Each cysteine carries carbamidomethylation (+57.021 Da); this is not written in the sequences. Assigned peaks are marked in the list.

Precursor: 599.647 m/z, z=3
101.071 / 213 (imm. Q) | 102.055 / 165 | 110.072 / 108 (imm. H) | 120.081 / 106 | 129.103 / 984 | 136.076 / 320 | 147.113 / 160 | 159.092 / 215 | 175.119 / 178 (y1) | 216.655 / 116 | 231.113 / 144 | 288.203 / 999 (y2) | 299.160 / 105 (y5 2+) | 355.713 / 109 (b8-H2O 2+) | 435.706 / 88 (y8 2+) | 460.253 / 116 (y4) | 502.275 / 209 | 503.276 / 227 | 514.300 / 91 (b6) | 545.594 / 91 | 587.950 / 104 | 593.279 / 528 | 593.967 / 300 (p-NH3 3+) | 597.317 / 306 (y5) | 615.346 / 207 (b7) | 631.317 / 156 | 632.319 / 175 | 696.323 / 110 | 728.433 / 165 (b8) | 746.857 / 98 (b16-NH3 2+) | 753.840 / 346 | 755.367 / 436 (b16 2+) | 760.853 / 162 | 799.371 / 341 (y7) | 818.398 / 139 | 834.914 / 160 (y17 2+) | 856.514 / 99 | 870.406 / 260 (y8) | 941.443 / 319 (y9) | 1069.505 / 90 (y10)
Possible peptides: {"KGGTVATLQAASDHGDLR": "secure, 99%"}
Modified residues: none; Molecular formula: C74H125N25O27; Theoretical neutral mass: 1795.9177 Da; Explained intensity: 51%; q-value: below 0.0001; From protein: Mitotic interactor and substrate of PLK1 (Misp, Q9D279); Protein positions: 124-141; Measured neutral mass: 1795.919 Da; Residues the ladder does not order: G2-A6, S12-D13, G15-D16

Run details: Derived from Mus musculus. Experimental condition: genotype: wild type; health: healthy. Proteins were proteolysed with trypsin. Which instrument and fragmentation? Q Exactive HF-X and HCD.